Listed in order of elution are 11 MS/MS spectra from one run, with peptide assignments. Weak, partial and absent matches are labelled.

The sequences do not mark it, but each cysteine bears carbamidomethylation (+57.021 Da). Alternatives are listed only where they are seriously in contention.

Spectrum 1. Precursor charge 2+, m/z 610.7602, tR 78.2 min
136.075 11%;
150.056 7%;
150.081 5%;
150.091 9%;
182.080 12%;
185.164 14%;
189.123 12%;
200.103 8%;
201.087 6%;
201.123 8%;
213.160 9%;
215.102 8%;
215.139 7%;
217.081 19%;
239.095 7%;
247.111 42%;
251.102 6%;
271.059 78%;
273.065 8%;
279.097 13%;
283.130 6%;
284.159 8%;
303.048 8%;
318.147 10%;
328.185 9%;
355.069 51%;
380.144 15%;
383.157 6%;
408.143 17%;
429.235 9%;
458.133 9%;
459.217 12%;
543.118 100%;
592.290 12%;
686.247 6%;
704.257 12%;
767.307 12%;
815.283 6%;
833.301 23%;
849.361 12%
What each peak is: 189.123: y2+ +VA, 704.257: b6+, 833.301: b7+ +E, 458.133: b4-H2O+, 686.247: b6-H2O+, 815.283: b7-H2O+
Likeliest peptide: EGCELDEAQVA (prob. 80%) or other (prob. 20%)
Measured neutral mass: 1219.506 Da

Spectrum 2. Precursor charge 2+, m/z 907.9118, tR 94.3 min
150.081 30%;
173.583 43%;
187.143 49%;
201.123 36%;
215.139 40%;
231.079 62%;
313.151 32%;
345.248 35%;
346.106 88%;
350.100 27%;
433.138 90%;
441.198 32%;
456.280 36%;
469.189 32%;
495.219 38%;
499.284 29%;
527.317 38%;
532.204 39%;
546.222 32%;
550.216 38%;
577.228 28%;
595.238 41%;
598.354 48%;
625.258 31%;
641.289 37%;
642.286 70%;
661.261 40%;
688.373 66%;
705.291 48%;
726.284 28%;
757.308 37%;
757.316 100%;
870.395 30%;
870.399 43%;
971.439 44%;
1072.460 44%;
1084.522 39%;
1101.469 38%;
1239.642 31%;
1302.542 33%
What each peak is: 215.139: b2+ +IT, 971.439: b10+, 1084.522: b11+ +L, 187.143: a2+
Likeliest peptide: ITPTNSGNADLSDM[Oxidation]TVY (prob. 55%) or other (prob. 45%)
Measured neutral mass: 1813.809 Da

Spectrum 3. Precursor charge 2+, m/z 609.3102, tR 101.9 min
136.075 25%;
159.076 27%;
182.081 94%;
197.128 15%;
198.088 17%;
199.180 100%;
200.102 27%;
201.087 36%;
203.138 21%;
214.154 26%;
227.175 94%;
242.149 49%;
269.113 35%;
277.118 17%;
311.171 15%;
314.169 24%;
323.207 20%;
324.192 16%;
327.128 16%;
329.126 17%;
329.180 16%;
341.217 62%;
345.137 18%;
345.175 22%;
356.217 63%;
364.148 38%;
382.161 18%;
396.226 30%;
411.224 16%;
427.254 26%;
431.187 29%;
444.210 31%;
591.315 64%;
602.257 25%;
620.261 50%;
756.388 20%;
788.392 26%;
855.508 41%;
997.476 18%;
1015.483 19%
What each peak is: 203.138: y2+ +IA, 277.118: b2+ +FE, 620.261: b6+, 1015.483: b10+, 314.169: y3-NH3+, 602.257: b6-H2O+, 997.476: b10-H2O+
Likeliest peptide: FEAGSQPVAQIA (prob. 70%) or other (prob. 30%)
Measured neutral mass: 1216.606 Da

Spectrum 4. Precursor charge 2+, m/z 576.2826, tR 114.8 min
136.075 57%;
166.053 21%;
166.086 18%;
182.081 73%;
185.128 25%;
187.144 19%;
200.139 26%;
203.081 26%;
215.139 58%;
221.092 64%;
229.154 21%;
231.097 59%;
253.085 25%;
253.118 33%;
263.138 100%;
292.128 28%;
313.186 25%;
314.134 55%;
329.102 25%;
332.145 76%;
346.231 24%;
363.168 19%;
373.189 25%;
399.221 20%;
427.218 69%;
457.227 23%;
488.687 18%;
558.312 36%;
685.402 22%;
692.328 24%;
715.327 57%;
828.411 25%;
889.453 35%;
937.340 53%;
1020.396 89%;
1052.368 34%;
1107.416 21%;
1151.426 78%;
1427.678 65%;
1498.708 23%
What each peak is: 182.081: y1+ +Y, 253.118: y2+ +A, 715.327: b6+, 828.411: b7+ +I, 200.139: a2+, 136.075: imm. Y
Likeliest peptide: NLTEEQIAAY (prob. 80%) or other (prob. 20%)
Measured neutral mass: 1150.551 Da

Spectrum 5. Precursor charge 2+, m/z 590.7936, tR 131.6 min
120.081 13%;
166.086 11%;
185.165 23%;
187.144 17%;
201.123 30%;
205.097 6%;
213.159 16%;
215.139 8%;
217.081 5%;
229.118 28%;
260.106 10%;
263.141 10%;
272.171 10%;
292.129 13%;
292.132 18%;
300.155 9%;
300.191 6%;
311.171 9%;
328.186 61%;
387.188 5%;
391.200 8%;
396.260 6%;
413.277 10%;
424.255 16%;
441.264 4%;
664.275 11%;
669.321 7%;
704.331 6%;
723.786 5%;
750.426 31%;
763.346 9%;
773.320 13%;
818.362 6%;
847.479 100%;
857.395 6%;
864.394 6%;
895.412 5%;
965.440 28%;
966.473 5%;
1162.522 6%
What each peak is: 272.171: y2+ +PR, 750.426: y8+, 847.479: y9+ +P, 311.171: int VGPG
Likeliest peptide: DSMPPAVGPGPR (prob. 60%) or other (prob. 40%)
Measured neutral mass: 1179.573 Da

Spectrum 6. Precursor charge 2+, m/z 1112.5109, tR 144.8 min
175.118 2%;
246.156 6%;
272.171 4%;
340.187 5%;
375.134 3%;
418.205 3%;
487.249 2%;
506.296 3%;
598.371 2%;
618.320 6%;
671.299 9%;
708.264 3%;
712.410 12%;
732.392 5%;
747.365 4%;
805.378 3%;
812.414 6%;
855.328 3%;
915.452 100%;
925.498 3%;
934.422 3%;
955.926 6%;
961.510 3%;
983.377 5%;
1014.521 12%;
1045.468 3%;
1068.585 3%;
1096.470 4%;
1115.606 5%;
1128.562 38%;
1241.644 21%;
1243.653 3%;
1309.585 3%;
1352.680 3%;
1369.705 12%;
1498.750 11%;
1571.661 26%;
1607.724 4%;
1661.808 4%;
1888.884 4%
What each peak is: 175.118: y1+ +R, 246.156: y2+ +A, 418.205: y4+ +GD, 618.320: y6+ +TV, 747.365: y7+ +E, 915.452: y9+ +PA, 1014.521: y10+ +V, 1128.562: y11+ +N, 1241.644: y12+ +I, 1369.705: y13+ +Q, 1498.750: y14+ +E, 1661.808: y15+ +Y, 375.134: b3+ +MDQ, 983.377: b8+, 1096.470: b9+ +I, 1352.680: y13-NH3+, 708.264: b6-H2O+
Likeliest peptide: MDQSTYEQINVPAETVGDAR (prob. 99%)
Measured neutral mass: 2223.007 Da
Residues the ladder does not order: M1-Q3, S4-T5, P12-A13, T15-V16, G17-D18

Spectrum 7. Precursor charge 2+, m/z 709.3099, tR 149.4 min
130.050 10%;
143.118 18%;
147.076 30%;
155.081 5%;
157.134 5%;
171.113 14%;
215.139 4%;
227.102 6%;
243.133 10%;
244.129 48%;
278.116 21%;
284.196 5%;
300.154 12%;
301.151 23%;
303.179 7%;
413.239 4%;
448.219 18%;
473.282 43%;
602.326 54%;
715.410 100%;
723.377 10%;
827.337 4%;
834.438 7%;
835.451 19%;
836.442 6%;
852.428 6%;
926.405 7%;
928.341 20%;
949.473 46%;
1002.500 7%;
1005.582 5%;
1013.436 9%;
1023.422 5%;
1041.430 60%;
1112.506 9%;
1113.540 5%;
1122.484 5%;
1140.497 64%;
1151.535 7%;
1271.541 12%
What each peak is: 147.076: y1+ +Q, 278.116: y2+ +M, 928.341: b9+, 1041.430: b10+ +L, 1140.497: b11+ +V, 1271.541: b12+ +M, 130.050: y1-NH3+, 1023.422: b10-H2O+, 1122.484: b11-H2O+, 244.129: a3+, 1013.436: a10+, 1112.506: a11+
Likeliest peptide: VDGGMTHDDLVMQ (prob. 80%) or other (prob. 20%)
Measured neutral mass: 1416.605 Da

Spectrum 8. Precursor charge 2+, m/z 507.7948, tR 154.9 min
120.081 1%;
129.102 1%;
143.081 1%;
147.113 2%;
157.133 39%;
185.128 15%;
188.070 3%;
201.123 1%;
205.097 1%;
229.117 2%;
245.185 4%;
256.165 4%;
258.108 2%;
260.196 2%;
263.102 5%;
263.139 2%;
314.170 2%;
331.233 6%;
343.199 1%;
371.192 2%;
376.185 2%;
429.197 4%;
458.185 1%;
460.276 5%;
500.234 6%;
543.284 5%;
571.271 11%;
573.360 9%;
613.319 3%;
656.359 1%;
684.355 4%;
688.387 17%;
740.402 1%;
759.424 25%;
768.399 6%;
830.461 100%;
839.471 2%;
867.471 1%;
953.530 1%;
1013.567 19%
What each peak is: 147.113: y1+ +K, 260.196: y2+ +L, 331.233: y3+ +A, 460.276: y4+ +E, 573.360: y5+ +I, 688.387: y6+ +D, 759.424: y7+ +A, 830.461: y8+ +A, 185.128: b2+ +AI, 256.165: b3+ +A, 684.355: b7+, 129.102: y1-H2O+, 157.133: a2+, 656.359: a7+, 143.081: int AA, 201.123: int DI-CO, 229.117: int DI, 258.108: int AAD, 314.170: int IEA, 371.192: int IAAD, 429.197: int ADIE
Likeliest peptide: AIAADIEALK (prob. 99%)
Measured neutral mass: 1013.575 Da
Residues the ladder does not order: A1-I2

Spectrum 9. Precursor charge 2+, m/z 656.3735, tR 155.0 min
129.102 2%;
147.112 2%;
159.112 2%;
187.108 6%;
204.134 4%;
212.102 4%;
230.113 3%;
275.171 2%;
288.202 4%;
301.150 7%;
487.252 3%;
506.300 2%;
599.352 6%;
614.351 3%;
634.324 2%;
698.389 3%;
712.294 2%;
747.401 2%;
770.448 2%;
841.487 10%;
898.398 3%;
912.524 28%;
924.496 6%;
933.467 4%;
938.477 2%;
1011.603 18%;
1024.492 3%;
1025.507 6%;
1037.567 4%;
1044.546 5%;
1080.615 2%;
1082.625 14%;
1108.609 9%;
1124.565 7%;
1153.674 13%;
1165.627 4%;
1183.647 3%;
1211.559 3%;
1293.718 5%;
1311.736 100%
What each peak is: 147.112: y1+ +K, 204.134: y2+ +G, 275.171: y3+ +A, 614.351: y6+ +PEL, 770.448: y7+ +R, 841.487: y8+ +A, 912.524: y9+ +A, 1011.603: y10+ +V, 506.300: y10++, 1082.625: y11+ +A, 1153.674: y12+ +A, 230.113: b3+ +GTA, 301.150: b4+ +A, 698.389: b8+, 924.496: b10+ +PE, 1037.567: b11+ +L, 1108.609: b12+ +A, 1165.627: b13+ +G, 129.102: y1-H2O+, 187.108: y2-NH3+, 212.102: b3-H2O+, 1080.615: a12+, 1311.736: parent+
Likeliest peptide: GTAAVAARPELAGK (prob. 99%)
Measured neutral mass: 1310.732 Da
Residues the ladder does not order: G1-T2, P9-E10

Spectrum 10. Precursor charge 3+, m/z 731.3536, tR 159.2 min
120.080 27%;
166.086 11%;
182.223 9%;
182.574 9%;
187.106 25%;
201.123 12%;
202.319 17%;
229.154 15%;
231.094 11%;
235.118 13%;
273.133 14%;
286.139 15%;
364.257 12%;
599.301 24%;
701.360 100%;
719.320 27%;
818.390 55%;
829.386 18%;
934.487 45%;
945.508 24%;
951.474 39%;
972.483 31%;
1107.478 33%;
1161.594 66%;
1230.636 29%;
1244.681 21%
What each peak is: 166.086: y1+ +F, 701.360: y6+, 972.483: y9+ +VGD, 719.320: b6+, 818.390: b7+ +V, 1107.478: b10+ +SSD, 187.106: int VS, 201.123: int SI, 231.094: int TE, 235.118: int PH, 599.301: int PIVSSD, 120.080: imm. F
Likeliest peptide: YTEDPIVSSDIVGDPHTSIF (prob. 90%)
Measured neutral mass: 2191.039 Da
Residues the ladder does not order: Y1-I6, S8-D10, V12-D14, P15-I19

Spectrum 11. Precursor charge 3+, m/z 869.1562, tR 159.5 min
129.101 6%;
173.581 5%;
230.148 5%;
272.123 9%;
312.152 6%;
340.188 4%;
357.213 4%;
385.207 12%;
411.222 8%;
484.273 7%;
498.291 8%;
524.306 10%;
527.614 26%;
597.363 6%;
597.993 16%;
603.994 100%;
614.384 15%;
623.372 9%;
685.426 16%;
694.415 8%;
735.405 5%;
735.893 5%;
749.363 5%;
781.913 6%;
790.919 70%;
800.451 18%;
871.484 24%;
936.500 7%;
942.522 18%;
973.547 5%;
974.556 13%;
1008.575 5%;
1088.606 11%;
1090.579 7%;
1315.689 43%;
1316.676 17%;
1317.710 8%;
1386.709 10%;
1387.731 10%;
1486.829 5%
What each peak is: 614.384: y6+, 685.426: y7+ +A, 800.451: y8+ +D, 871.484: y9+ +A, 942.522: y10+ +A, 1315.689: y13+ +PEF, 1386.709: y14+ +A, 272.123: b3+ +GVD, 385.207: b4+ +L, 484.273: b5+ +V, 597.363: b6+ +L, 694.415: b7+ +P, 129.101: a2+, 357.213: a4+, 524.306: int PIDVV, 623.372: int PIDVVV
Likeliest peptide: GVDLVLPIDVVVAPEFAADAPATVVK (prob. 85%) or other (prob. 15%)
Measured neutral mass: 2604.447 Da
Residues the ladder does not order: G1-D3, I8-V12, P14-F16, P21-K26

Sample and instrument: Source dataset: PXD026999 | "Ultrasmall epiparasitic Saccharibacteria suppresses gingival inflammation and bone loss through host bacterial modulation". Taxon: Schaalia odontolytica. The study asks how association with the ultrasmall epibiont Saccharibacteria (TM7) changes its host bacterium Schaalia odontolytica XH001 and its ability to induce periodontal inflammation. Cell wall proteomes of XH001 cultures with and without the TM7 epibiont (5 biological replicates each) were compared by nanoLC-MS/MS. Sample details: material: cell wall; medium: brain heart infusion (BHI) broth; time: 24 h growth; extract: mutanolysin-released cell wall proteins. Protease: trypsin. Data were collected on Orbitrap Fusion.